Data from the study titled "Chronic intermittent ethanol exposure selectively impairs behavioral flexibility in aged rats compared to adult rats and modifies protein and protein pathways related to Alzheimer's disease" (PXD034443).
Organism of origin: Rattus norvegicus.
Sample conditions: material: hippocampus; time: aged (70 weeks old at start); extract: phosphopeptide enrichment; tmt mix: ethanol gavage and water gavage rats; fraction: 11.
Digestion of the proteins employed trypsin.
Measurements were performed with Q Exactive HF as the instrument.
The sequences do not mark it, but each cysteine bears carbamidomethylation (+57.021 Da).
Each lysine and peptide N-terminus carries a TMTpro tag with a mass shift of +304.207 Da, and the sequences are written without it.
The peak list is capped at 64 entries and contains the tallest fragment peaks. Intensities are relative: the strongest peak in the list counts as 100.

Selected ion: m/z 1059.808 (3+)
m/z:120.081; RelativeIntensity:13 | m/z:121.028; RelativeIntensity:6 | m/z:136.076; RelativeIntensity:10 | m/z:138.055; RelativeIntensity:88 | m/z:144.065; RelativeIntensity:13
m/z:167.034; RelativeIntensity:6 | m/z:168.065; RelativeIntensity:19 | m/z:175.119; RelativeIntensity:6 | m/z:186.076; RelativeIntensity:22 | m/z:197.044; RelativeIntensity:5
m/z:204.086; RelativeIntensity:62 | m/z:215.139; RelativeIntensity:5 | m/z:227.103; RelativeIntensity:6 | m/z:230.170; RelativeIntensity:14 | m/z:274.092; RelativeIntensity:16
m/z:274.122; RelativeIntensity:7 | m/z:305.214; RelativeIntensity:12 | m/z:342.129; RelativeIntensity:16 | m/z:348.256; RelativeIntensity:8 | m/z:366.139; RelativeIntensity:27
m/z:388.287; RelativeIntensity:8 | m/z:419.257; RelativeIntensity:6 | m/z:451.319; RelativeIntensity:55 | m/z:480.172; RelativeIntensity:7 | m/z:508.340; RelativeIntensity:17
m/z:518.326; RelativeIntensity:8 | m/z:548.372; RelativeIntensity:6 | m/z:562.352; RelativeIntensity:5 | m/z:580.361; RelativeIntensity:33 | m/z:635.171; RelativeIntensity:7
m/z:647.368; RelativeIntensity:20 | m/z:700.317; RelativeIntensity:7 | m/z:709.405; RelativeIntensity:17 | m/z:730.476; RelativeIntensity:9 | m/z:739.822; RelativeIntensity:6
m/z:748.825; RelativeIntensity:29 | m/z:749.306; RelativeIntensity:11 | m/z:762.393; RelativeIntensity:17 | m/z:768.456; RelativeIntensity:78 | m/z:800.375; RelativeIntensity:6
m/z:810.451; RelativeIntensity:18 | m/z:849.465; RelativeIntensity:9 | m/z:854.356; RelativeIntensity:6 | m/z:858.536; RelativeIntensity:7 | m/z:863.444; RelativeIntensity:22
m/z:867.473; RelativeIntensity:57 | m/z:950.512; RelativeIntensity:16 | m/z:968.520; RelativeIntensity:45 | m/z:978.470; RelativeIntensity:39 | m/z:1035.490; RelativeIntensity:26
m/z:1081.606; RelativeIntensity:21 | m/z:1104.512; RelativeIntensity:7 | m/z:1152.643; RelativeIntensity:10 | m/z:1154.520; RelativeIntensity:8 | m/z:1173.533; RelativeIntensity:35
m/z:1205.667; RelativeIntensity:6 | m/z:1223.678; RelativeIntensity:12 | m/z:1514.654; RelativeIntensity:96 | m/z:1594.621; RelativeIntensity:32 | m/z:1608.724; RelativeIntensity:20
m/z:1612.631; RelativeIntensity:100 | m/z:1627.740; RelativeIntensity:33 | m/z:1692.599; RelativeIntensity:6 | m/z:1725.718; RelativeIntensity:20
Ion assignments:
451.319 → y1 +K
580.361 → y2 +E
709.405 → y3 +E
810.451 → y4 +T
867.473 → y5 +G
968.520 → y6 +T
1081.606 → y7 +L
1152.643 → y8 +A
1223.678 → y9 +A
419.257 → b1 +N
518.326 → b2 +V
647.368 → b3 +E
762.393 → b4 +D
863.444 → b5 +T
978.470 → b6 +D
1035.490 → b7 +G
562.352 → y2-H2O
849.465 → y5-H2O
950.512 → y6-H2O
1205.667 → y9-H2O
1104.512 → b8-H3PO4
1612.631 → b12-H3PO4
1692.599 → b12-H2O
1725.718 → b13-H3PO4
215.139 → int(LT)
227.103 → int(PE)
274.122 → int(MAA)
342.129 → int(PED)
305.214 → whole tag
Proposed sequence: NVEDTDGS(ph)S(ph)PEDLMAALTGTEEK
Conf.: confident
Chemical formula: C113[13C]14H209N27[15N]4O56P2S | Calculated monoisotopic mass: 3176.4006 Da | Share of listed intensity explained: 46% | Bonds covered: 16 of 22 | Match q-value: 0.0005 | Source protein: Reticulon-3 (Rtn3, Q6RJR6) | Neutral mass: 3176.402 Da | Order taken from the database: S8-M14